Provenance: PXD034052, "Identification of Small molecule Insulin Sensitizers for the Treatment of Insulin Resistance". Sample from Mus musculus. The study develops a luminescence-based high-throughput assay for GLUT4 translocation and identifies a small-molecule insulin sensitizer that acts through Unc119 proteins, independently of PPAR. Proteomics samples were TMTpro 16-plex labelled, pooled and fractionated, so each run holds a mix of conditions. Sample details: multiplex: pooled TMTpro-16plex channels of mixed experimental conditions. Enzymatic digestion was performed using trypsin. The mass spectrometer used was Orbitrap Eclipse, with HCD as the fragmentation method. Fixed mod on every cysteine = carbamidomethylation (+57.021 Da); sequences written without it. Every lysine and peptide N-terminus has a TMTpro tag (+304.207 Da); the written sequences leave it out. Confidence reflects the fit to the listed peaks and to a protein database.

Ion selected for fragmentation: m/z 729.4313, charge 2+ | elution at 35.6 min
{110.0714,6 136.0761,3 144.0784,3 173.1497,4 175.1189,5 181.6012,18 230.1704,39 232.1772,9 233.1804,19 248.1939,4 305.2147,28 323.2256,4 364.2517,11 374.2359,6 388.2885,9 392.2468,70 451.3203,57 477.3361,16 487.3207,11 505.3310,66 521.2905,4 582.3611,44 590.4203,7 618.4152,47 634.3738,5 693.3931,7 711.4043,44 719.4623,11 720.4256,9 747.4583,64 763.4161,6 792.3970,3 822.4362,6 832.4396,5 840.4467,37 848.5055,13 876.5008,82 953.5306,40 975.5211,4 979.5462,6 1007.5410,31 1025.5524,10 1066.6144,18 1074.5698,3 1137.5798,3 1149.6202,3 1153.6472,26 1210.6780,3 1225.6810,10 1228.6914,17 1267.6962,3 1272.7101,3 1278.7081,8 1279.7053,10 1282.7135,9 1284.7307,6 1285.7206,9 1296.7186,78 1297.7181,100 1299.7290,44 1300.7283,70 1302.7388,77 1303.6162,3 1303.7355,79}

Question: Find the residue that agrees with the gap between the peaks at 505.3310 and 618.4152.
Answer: Gap: 113.0842 | Match: leucine or isoleucine (L/I) | Residue mass: 113.0841

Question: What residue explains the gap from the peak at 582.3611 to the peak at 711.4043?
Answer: The observed gap, 129.0432, agrees with the residue mass of glutamate (E), 129.0426.

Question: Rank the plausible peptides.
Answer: SLLEEMK
Posterior probability: 0.90
Lower-ranked matches: SILEEMK, 0.05

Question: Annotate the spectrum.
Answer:
| m/z | ion |
|---|---|
| 876.5008 | b5 |
| 392.2468 | b1 |
| 505.3310 | b2 |
| 747.4583 | b4 |
| 451.3203 | y1 |
| 618.4152 | b3 |
| 711.4043 | y3 |
| 582.3611 | y2 |
| 953.5306 | y5 |
| 840.4467 | y4 |
| 1007.5410 | b6 |
| 305.2147 | intact tag |
| 1066.6144 | y6 |
| 477.3361 | a2 |
| 848.5055 | a5 |
| 487.3207 | b2-18 |
| 364.2517 | a1 |
| 719.4623 | a4 |
| 720.4256 | prec-18^2 |
| 693.3931 | y3-18 |
| 590.4203 | a3 |
| 822.4362 | y4-18 |
| 979.5462 | a6 |

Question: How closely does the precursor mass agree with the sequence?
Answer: The calculated m/z comes out at 729.4301, for an error of +1.6 ppm.

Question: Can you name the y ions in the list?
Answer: y1, y2, y3, y4, y5 and y6.